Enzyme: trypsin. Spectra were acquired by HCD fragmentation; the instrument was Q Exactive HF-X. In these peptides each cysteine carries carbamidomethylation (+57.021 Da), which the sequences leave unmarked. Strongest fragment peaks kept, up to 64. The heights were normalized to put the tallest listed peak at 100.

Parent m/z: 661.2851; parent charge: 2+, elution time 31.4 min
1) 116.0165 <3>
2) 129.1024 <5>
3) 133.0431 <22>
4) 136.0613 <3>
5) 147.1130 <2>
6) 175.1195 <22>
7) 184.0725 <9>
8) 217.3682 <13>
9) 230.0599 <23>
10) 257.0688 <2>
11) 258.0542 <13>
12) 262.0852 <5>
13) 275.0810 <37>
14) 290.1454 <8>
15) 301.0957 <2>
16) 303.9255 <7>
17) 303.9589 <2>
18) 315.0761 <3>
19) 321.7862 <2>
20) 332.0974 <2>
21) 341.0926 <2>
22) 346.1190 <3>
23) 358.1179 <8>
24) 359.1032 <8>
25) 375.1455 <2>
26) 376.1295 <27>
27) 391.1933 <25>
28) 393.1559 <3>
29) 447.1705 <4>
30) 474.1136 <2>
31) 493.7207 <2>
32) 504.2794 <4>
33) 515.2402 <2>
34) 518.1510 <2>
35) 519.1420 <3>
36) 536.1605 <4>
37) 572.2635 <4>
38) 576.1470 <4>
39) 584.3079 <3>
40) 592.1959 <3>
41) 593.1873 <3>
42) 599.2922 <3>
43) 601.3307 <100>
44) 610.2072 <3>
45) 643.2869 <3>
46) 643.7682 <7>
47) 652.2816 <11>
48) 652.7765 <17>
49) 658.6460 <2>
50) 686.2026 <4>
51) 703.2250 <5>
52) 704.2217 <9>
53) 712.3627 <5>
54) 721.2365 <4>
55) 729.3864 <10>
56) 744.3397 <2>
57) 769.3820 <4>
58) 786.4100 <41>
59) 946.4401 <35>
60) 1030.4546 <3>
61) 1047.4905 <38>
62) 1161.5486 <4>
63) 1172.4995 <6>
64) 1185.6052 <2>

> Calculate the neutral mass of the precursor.
The expression (m/z − 1.00728) × 2 evaluates to 1320.556 Da.

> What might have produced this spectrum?
CNTCGQPITDR (99%)

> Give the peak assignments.
- a1, 133.0431
- y1, 175.1195
- b2-18, 257.0688
- b2-17, 258.0542
- internal TC, 262.0852
- b2, 275.0810
- y2, 290.1454
- internal CGQ, 346.1190
- b3-18, 358.1179
- b3-17, 359.1032
- b3, 376.1295
- y3, 391.1933
- y4, 504.2794
- y9-18^2, 515.2402
- b4-18, 518.1510
- b4, 536.1605
- y10-18^2, 572.2635
- b5-17, 576.1470
- y5-17, 584.3079
- b5, 593.1873
- y5, 601.3307
- precursor-18^2, 652.2816
- precursor-17^2, 652.7765
- b6-18, 703.2250
- b6-17, 704.2217
- y6-17, 712.3627
- b6, 721.2365
- y6, 729.3864
- y7-17, 769.3820
- y7, 786.4100
- y8, 946.4401
- y9-17, 1030.4546
- y9, 1047.4905

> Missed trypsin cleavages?
Missed cleavages: none.

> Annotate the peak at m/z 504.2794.
The signal at m/z 504.2794 corresponds to y4, namely the last 4 residues (ITDR), charge 1+.